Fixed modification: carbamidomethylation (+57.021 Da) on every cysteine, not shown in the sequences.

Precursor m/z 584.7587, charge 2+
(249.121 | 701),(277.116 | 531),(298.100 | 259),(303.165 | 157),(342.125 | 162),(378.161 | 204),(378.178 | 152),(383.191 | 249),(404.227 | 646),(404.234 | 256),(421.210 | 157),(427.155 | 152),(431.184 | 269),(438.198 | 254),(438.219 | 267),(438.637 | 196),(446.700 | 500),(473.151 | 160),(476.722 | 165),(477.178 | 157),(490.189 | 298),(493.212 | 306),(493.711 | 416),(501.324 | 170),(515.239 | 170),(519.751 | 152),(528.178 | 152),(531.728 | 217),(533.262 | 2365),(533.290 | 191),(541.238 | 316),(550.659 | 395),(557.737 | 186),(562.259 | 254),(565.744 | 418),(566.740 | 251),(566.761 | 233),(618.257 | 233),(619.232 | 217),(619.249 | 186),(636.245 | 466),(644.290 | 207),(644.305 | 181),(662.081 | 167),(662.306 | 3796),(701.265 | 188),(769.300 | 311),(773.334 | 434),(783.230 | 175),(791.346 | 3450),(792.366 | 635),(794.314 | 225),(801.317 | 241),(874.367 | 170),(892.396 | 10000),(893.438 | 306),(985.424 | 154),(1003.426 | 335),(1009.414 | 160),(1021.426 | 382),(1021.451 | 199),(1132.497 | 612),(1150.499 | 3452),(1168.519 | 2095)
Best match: FETEEETGAR, probability 99%
Chemical formula: C48H73N13O21
Calculated mass: 1167.5044 Da
Matched intensity: 58%
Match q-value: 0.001
Protein match: DNA-directed RNA polymerase subunit beta (rpoB, Q9AAU2)
Species: Caulobacter vibrioides
Neutral mass: 1167.503 Da
Stretches of unproven order: T7-R10
Fragment ions: 249.121 [a2] | 277.116 [b2] | 378.161 [b3] | 404.227 [y4] | 446.700 [y8(2+)] | 533.262 [y5] | 636.245 [b5] | 644.305 [y6-18] | 662.306 [y6] | 773.334 [y7-18] | 791.346 [y7] | 892.396 [y8] | 1003.426 [y9-18] | 1021.451 [y9]

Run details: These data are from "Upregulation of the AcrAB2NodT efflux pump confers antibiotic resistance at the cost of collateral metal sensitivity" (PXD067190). Sample: Caulobacter vibrioides. The sample: material: whole cells (total protein fraction). Proteins were digested with trypsin. The instrument in this experiment was timsTOF Pro.